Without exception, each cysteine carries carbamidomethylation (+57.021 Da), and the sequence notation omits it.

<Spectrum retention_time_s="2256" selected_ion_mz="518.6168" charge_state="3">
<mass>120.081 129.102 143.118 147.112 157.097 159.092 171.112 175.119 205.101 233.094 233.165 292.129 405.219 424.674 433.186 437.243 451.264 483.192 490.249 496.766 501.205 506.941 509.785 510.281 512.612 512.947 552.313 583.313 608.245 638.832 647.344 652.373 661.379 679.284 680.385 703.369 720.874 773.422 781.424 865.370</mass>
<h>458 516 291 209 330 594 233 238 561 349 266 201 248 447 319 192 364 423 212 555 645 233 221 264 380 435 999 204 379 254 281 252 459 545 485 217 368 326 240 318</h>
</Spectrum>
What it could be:
#1 TMLKDLATQTYIR: 0.99
Explained intensity: 35% | Cleavages seen: 6 of 12 | Order not fixed by the main ion series: T1-M2, L3-A7, Y11-I12
Assignments: 552.313 [y4] | 205.101 [a2] | 680.385 [y5] | 661.379 [y11 2+] | 512.947 [parent-NH3 3+] | 512.612 [parent-H2O 3+] | 451.264 [y3] | 233.094 [b2] | 773.422 [b7] | 652.373 [y11-H2O 2+] | 781.424 [y6] | 175.119 [y1]

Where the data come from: Experimental condition: run type: standard. Fragmentation: HCD. Source: synthetic peptides.